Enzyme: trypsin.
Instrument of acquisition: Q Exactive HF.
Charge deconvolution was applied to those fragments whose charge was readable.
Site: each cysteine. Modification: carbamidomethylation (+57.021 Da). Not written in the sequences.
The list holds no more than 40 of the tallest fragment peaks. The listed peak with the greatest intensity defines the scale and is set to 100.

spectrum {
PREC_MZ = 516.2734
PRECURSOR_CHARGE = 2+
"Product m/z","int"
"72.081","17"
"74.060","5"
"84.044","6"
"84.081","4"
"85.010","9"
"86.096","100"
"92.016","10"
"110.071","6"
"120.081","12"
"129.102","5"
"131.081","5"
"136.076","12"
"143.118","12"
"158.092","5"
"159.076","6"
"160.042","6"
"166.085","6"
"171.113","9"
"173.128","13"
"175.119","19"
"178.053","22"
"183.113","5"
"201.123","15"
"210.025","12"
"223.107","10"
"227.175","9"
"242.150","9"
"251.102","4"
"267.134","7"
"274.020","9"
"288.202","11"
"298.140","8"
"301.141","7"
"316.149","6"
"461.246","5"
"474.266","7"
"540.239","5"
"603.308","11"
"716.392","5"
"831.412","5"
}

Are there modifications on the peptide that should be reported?
Modifications to report: none.

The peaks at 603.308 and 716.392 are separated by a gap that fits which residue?
The gap amounts to 113.084; the matching residue is leucine or isoleucine (L/I) at residue mass 113.084.

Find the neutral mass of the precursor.
1030.532 Da. Working: subtract the proton mass 1.00728 from the m/z, then multiply by 2.

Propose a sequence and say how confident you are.
#1 LSDLEEVAR (0.99)

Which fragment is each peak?
86.096 (imm. L/I), 175.119 (y1), 72.081 (imm. V), 201.123 (b2), 173.128 (a2), 143.118 (internal-VA-CO), 603.308 (y5), 171.113 (internal-VA), 298.140 (b3-H2O), 474.266 (y4), 84.044 (imm. E-H2O), 316.149 (b3), 716.392 (y6), 831.412 (y7), 183.113 (b2-H2O), 158.092 (y1-NH3)

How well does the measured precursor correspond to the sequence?
By calculation the m/z is 516.2720, which means an error of +2.7 ppm.